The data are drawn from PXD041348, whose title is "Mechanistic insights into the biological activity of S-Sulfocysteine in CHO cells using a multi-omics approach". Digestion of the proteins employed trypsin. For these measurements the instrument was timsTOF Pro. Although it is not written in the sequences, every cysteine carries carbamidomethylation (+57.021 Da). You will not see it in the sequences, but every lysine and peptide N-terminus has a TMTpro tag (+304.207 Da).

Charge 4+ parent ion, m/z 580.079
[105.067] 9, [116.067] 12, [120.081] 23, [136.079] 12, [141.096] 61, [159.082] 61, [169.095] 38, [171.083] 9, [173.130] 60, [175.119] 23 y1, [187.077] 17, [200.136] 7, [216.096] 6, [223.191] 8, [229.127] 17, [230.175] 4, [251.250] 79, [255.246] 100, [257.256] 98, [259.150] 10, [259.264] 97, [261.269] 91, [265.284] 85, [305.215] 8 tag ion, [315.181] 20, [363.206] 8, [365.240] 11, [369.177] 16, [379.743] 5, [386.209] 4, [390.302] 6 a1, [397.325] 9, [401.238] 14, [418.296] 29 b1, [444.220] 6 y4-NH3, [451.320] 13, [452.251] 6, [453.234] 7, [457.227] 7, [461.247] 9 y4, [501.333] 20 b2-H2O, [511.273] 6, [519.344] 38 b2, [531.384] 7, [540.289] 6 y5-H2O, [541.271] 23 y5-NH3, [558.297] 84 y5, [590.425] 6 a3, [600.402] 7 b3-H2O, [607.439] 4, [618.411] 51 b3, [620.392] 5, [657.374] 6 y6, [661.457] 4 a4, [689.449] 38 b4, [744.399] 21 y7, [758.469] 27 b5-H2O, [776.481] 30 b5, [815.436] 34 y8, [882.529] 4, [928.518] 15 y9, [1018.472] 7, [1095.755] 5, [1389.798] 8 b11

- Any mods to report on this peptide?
  Nope.

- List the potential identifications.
  ITVASLDASNLLASVPASQR (confident)

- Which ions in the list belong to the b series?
  b1, b2, b3, b4, b5 and b11.

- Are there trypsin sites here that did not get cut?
  The peptide contains none.

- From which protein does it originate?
  Chondroitin sulfate proteoglycan 4 (Cspg4, A0A9J7JMH9), residues 1724 to 1743 (shared; other genes: 2).